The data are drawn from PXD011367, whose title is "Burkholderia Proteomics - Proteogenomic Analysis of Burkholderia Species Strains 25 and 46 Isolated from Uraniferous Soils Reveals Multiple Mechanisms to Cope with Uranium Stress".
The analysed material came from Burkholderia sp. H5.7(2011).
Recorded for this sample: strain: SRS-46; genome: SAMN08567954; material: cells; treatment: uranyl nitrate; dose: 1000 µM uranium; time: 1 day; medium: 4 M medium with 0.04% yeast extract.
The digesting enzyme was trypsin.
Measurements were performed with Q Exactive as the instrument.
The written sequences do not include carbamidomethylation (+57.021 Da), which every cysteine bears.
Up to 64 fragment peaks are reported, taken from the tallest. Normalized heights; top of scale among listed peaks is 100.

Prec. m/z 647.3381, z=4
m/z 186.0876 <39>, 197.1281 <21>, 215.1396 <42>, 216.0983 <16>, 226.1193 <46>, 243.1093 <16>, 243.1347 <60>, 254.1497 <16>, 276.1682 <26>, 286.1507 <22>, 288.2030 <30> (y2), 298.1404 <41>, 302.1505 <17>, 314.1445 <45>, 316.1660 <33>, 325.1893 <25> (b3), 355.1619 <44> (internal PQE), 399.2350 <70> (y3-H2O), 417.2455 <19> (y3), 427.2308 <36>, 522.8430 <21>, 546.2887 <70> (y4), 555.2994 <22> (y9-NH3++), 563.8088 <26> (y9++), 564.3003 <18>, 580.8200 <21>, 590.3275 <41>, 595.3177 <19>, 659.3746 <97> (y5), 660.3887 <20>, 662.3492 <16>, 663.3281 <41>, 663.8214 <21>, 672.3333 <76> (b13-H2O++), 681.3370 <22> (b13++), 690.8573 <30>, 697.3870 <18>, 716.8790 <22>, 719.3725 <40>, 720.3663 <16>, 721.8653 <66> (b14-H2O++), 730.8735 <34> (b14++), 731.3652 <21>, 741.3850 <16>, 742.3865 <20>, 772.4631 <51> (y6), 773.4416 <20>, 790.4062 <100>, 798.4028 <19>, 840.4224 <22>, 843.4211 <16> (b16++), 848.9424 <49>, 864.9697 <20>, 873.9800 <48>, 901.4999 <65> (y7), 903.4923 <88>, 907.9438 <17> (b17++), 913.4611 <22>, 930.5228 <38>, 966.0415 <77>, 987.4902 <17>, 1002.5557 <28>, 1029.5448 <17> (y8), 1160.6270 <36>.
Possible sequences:
1) IPNTHLVMHGSSSVPQELLEEIR [90%]
Elemental formula: C112H184N32O36S | Error: -1.5 ppm | Intensity explained: 34% | Bonds covered: 10 of 22 | Measured neutral mass: 2585.323 Da | Residues the ladder does not order: I1-N3, T4-S13, I22-R23
Likely also present: AGGAGIPAFFTNTGYGTVIAEGKETR [z=4] - b3 186.0876, y2 276.1682, b5 314.1445, b6 427.2308, y5 590.3275, b8 595.3177, y6 719.3725, b9 742.3865, y7 790.4062, y8 903.4923, y9 1002.5557, y11 1160.6270